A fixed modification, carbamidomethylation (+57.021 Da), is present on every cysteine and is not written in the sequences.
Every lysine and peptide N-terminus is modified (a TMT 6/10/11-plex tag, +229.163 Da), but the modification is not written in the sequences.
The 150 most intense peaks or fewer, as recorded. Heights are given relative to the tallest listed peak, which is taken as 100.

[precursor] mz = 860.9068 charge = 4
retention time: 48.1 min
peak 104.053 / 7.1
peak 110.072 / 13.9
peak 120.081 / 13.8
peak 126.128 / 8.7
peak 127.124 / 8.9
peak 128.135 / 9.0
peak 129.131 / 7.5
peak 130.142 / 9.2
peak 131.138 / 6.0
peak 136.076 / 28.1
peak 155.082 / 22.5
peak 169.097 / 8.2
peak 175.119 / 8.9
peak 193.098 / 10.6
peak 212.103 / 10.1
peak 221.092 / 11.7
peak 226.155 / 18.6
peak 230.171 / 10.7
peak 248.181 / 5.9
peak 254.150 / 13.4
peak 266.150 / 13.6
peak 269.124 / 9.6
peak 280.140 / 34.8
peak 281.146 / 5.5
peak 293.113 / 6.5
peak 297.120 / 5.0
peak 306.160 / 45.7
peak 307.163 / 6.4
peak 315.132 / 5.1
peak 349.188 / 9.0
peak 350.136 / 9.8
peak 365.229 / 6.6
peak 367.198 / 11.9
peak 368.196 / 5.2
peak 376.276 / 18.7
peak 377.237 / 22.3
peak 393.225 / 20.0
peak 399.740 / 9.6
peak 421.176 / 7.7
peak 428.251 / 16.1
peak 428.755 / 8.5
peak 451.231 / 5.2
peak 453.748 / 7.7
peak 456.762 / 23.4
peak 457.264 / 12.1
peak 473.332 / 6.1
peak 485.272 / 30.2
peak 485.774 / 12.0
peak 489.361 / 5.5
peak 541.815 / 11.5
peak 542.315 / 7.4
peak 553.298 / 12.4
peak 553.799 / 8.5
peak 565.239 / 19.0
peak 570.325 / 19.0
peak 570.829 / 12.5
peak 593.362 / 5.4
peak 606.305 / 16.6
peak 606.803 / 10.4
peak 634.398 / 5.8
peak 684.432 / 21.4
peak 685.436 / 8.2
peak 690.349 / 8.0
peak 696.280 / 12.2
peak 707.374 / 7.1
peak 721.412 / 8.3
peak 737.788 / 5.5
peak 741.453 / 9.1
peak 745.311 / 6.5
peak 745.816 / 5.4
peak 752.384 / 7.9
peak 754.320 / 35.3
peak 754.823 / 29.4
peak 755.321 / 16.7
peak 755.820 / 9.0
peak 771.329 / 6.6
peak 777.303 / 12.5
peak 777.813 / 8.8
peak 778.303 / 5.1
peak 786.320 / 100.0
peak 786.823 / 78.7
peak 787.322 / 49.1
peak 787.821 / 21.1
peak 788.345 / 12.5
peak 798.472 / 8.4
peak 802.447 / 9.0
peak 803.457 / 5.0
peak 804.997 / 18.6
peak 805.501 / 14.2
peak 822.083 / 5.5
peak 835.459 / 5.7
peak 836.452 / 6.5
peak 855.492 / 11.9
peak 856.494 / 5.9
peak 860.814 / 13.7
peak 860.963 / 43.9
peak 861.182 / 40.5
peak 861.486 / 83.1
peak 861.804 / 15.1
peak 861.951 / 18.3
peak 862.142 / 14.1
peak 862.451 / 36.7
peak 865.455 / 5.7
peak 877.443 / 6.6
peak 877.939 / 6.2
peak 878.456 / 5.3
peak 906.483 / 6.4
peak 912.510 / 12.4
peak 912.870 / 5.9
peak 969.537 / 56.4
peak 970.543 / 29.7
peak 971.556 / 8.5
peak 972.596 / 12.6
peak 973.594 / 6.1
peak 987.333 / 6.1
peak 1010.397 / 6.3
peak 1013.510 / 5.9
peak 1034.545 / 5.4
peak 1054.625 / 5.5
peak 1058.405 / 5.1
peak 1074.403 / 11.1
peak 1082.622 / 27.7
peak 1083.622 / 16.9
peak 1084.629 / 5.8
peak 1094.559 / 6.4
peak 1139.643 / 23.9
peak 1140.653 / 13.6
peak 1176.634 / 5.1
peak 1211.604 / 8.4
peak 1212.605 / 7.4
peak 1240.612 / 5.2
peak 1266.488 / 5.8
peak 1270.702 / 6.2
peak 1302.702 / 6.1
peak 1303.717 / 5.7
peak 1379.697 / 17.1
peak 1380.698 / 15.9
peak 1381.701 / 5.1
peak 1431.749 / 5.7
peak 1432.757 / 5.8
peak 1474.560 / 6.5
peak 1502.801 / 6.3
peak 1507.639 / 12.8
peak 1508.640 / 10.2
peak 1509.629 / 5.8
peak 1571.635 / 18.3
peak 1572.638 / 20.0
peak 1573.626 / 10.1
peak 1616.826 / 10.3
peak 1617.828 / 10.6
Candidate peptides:
1. FPPLGGGGGIGYEANPGVPPATM[+15.9949]SGSMMGSDMR (prob. 60%)
2. FPPLGGGGGIGYEANPGVPPATMSGSM[+15.9949]MGSDMR (prob. 35%)
From protein: Splicing factor proline and glutamine rich (Sfpq, A0ABZ3NND6); Position in protein: 644-676; Neutral mass: 3439.598 Da
Ions assigned for the first candidate: M immonium at 104.053 | F immonium at 120.081 | reporter at 126.128 | reporter at 127.124 | reporter at 128.135 | reporter at 129.131 | reporter at 130.142 | reporter at 131.138 | Y immonium at 136.076 | y1+ at 175.119 | tag ion at 230.171 | internal PGV at 254.150 | internal PPA at 266.150 | internal NPG at 269.124 | internal EAN-H2O at 297.120 | y2+ at 306.160 | y2+ isotope at 307.163 | internal EAN at 315.132 | internal GYE at 350.136 | internal PPAT at 367.198 | b1+ at 377.237 | y5+ at 565.239 | b4+ at 684.432 | b4+ isotope at 685.436 | y6+ at 696.280 | y14++ at 737.788 | b5+ at 741.453 | y15-CH4SO++ at 754.320 | y15-CH4SO++ isotope at 754.823 | y15-CH4SO++ 2nd isotope at 755.321 | y15-CH4SO++ 3rd isotope at 755.820 | y15++ at 786.320 | y15++ isotope at 786.823 | y15++ 2nd isotope at 787.322 | y15++ 3rd isotope at 787.821 | b6+ at 798.472 | b7+ at 855.492 | b7+ isotope at 856.494 | b8+ at 912.510 | b9+ at 969.537 | b9+ isotope at 970.543 | a10+ at 1054.625 | y10+ at 1058.405 | b10+ at 1082.622 | b10+ isotope at 1083.622 | b10+ 2nd isotope at 1084.629 | b11+ at 1139.643 | b11+ isotope at 1140.653 | b12+ at 1302.702 | b13+ at 1431.749 | b13+ isotope at 1432.757 | y15-CH4SO+ at 1507.639 | y15-CH4SO+ isotope at 1508.640 | y15+ at 1571.635 | y15+ isotope at 1572.638 | b15+ at 1616.826 | b15+ isotope at 1617.828

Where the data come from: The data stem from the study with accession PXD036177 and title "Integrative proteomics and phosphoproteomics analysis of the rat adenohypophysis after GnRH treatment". The biological material was derived from Rattus norvegicus. Sample details: material: adenohypophysis; multiplexed conditions: negative control and GnRH (gonadorelin) treated. Cleavage enzyme: trypsin. MS/MS on Q Exactive HF, fragmentation by HCD.